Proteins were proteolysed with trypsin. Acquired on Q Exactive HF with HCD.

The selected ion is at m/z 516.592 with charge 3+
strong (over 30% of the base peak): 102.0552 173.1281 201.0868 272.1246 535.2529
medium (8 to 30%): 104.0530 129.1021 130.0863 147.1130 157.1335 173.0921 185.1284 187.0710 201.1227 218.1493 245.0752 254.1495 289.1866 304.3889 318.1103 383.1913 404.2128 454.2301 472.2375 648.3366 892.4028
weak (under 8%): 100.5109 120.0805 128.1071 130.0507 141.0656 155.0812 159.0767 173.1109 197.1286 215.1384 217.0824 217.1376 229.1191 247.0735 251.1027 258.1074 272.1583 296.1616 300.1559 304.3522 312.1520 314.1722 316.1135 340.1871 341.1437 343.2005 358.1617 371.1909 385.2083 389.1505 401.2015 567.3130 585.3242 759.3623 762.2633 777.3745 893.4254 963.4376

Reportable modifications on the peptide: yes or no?
Yes, report deamidation on N12.

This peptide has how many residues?
Length: 15 residues.

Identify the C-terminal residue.
Lysine, written K.

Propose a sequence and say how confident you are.
SIAEALADEIMN(deam)AAK
Confidence in the match: almost certain
Close rivals: -

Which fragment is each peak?
| m/z | ion |
|---|---|
| 147.1130 | y1 |
| 218.1493 | y2 |
| 289.1866 | y3 |
| 404.2128 | y4 |
| 535.2529 | y5 |
| 648.3366 | y6 |
| 777.3745 | y7 |
| 892.4028 | y8 |
| 963.4376 | y9 |
| 201.1227 | b2 |
| 272.1583 | b3 |
| 401.2015 | b4 |
| 472.2375 | b5 |
| 585.3242 | b6 |
| 129.1021 | y1-H2O |
| 130.0863 | y1-NH3 |
| 759.3623 | y7-H2O |
| 254.1495 | b3-H2O |
| 383.1913 | b4-H2O |
| 454.2301 | b5-H2O |
| 567.3130 | b6-H2O |
| 173.1281 | a2 |
| 157.1335 | int. IA-CO |
| 159.0767 | int. AD-CO |
| 173.0921 | int. AE-CO |
| 185.1284 | int. IA |
| 187.0710 | int. AD |
| 201.0868 | int. AE |
| 217.0824 | int. DE-CO |
| 245.0752 | int. DE |
| 247.0735 | int. MN(deam) |
| 258.1074 | int. N(deam)AA |
| 272.1246 | int. AEA |
| 296.1616 | int. IAE-H2O |
| 300.1559 | int. LAD |
| 314.1722 | int. IAE |
| 316.1135 | int. ADE |
| 318.1103 | int. MN(deam)A |
| 358.1617 | int. DEI |
| 371.1909 | int. ALAD |
| 385.2083 | int. IAEA |
| 389.1505 | int. MN(deam)AA |
| 102.0552 | imm E |
| 104.0530 | imm M |

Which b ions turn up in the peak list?
b2, b3, b4, b5 and b6.

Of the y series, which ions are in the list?
y1, y2, y3, y4, y5, y6, y7, y8 and y9.